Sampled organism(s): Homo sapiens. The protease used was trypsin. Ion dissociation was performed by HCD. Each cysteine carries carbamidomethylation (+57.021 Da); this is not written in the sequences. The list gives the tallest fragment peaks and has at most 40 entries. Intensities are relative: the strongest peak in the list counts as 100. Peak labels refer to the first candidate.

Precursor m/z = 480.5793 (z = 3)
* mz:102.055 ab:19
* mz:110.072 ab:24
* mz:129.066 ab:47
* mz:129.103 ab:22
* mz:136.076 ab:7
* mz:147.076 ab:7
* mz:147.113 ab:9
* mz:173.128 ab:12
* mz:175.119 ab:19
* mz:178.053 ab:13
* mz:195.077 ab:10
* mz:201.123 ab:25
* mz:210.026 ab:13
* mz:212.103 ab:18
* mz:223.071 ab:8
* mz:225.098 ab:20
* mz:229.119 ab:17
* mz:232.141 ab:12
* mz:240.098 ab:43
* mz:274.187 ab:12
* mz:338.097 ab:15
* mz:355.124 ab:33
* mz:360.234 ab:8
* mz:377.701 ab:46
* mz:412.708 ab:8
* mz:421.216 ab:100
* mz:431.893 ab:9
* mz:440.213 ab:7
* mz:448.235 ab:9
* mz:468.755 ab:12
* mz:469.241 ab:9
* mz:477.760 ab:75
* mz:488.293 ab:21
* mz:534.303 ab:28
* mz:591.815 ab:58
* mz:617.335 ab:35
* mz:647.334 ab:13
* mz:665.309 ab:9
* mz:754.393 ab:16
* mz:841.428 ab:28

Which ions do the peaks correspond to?
* 175.119 = y1
* 232.141 = y2
* 360.234 = y3
* 488.293 = y4
* 617.335 = y5
* 754.393 = y6
* 377.701 = y6^2+
* 841.428 = y7
* 421.216 = y7^2+
* 477.760 = y8^2+
* 534.303 = y9^2+
* 591.815 = y10^2+
* 412.708 = y7-NH3^2+
* 468.755 = y8-H2O^2+
* 469.241 = y8-NH3^2+
* 647.334 = y11-NH3^2+
* 240.098 = b2-H2O
* 355.124 = b3-H2O
* 102.055 = a1
* 173.128 = int LS-CO
* 201.123 = int LS
* 225.098 = int SH
* 229.119 = int DL
* 110.072 = imm H

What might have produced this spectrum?
EQDLLSHEQKGR - 99%

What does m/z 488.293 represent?
Peak at m/z 488.293, assigned y4: the last 4 residues (QKGR), charge 1+.

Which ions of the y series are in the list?
y1, y2, y3, y4, y5, y6, y7, y8, y9 and y10.